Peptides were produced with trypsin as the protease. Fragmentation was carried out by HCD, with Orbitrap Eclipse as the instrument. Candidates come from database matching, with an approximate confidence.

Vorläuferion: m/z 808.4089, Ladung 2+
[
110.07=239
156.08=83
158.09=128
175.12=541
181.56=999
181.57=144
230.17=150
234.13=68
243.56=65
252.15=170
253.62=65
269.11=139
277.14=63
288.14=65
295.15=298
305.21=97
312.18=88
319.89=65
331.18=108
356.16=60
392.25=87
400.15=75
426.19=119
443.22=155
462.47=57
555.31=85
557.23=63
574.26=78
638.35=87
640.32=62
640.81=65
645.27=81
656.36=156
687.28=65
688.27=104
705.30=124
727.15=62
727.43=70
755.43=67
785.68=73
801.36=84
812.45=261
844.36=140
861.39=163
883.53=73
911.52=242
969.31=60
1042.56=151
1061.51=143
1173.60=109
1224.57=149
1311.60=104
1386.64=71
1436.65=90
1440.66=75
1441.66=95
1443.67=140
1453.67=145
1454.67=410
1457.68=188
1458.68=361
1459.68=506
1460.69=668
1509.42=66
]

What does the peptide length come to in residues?
11 residues long.

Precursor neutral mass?
By the relation M = (m/z − 1.00728) × 2, M is 1614.803 Da.

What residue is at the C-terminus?
R, that is, arginine.

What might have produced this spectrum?
[TMTpro]-SYTVGVMMMHR
Reliability: near certain, 99%

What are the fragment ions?
y1 at 175.12; y2-NH3 at 295.15; b5 at 812.45; b6 at 911.52; imm H at 110.07; y7 at 861.39; b3 at 656.36; y3 at 443.22; b7 at 1042.56; y10 at 1224.57; y9 at 1061.51; y7-NH3 at 844.36; y1-NH3 at 158.09; y5 at 705.30; y3-NH3 at 426.19; b8 at 1173.60; y5-NH3 at 688.27; cleaved tag at 305.21; y2 at 312.18; b3-H2O at 638.35; b1 at 392.25; b2 at 555.31; y4 at 574.26; int(MMH) at 400.15; a6 at 883.53; a4 at 727.43; b4 at 755.43; int(GVM) at 288.14; y4-NH3 at 557.23

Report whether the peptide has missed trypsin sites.
None present.

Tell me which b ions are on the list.
b1, b2, b3, b4, b5, b6, b7 and b8.